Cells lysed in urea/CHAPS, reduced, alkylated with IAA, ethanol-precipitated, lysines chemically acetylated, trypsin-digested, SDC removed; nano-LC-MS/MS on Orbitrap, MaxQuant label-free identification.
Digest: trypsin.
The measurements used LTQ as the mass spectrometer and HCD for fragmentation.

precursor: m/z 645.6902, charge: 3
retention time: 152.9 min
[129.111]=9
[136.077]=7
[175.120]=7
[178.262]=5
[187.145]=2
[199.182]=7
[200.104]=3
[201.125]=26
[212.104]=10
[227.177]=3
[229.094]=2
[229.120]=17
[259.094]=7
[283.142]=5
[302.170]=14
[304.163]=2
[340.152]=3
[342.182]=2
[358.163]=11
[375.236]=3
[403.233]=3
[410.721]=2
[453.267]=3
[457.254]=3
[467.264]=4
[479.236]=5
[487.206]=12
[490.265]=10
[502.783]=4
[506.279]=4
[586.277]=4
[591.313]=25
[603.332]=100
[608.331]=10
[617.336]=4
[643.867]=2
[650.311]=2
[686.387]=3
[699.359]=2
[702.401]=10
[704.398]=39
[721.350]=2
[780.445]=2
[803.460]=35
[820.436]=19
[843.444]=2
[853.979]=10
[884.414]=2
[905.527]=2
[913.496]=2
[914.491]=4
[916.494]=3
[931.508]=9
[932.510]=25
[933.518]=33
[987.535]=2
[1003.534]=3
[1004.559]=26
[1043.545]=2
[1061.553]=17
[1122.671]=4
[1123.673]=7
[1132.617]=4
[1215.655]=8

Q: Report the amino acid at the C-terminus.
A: R, arginine.

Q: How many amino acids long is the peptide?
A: The peptide is 17 residues long.

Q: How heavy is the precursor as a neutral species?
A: 1934.049 Da = 3 × (m/z − 1.00728).

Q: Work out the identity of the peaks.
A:
175.120 y1 +R
375.236 y3 +LS
506.279 y4 +M
603.332 y5 +P
302.170 y5^2+
702.401 y6 +V
931.508 y8 +QT
229.094 b2 +NN
342.182 b3 +I
479.236 b4 +H
820.436 b7 +IID
410.721 b7^2+
933.518 b8 +L
467.264 b8^2+
1004.559 b9 +A
502.783 b9^2+
1132.617 b10 +Q
617.336 b11^2+ +T
913.496 y8-H2O
457.254 y8-H2O^2+
916.494 b8-NH3
987.535 b9-NH3
1215.655 b11-H2O
608.331 b11-H2O^2+
905.527 a8
199.182 internal II-CO
200.104 internal AQ
201.125 internal TV
227.177 internal II

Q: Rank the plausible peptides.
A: NNIHIIDLAQTVPMLSR (0.99)
Apparently also in the isolation window: DLEEVLTSVER, charge 2, m/z 645.34; its peaks: b2 229.120, y2 304.163, b3 358.163, y3 403.233, b4 487.206, y4 490.265, b5 586.277, y5 591.313, b6 699.359, y6 704.398, y8 932.510, y9 1061.553